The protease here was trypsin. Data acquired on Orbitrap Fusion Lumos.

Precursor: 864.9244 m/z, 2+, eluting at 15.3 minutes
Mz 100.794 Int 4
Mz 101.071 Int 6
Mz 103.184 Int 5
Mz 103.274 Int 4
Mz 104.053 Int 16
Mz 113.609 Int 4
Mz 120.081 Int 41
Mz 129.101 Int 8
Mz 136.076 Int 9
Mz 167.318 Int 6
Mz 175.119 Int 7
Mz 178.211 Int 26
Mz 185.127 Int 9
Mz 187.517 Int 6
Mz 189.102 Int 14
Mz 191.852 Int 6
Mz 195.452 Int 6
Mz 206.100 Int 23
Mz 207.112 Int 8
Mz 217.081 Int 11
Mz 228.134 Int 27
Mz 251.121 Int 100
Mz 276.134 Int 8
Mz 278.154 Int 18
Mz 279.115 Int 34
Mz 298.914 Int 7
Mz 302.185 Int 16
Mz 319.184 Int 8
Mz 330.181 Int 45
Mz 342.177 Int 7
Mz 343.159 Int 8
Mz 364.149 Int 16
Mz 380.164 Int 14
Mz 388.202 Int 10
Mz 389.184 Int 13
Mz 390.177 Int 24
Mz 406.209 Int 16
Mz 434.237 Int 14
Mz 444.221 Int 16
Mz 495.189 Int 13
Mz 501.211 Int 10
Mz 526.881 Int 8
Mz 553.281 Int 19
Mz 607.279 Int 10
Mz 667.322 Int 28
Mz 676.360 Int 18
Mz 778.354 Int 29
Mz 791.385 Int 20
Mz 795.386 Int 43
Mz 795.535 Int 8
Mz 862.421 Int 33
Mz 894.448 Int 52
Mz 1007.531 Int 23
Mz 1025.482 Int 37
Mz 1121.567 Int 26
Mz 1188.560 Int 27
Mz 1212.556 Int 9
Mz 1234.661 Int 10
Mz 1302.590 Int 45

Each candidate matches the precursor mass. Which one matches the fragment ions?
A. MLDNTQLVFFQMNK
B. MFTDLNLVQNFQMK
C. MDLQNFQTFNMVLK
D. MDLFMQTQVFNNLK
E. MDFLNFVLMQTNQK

The answer is MFTDLNLVQNFQMK, option B. For the b and y ions, the match counts are 1 for A, 12 for B, 0 for C, 0 for D and 0 for E.

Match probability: 0.99
Peaks accounted for: 278.154 [y2] | 406.209 [y3] | 553.281 [y4] | 667.322 [y5] | 795.386 [y6] | 894.448 [y7] | 1007.531 [y8] | 1121.567 [y9] | 1234.661 [y10] | 279.115 [b2] | 380.164 [b3] | 495.189 [b4] | 129.101 [y1-H2O] | 388.202 [y3-H2O] | 389.184 [y3-NH3] | 778.354 [y6-NH3] | 251.121 [a2] | 217.081 [internal TD] | 228.134 [internal LN] | 276.134 [internal FQ] | 342.177 [internal VQN] | 343.159 [internal DLN] | 364.149 [internal FTD] | 390.177 [internal QNF] | 101.071 [imm(Q)] | 104.053 [imm(M)] | 120.081 [imm(F)]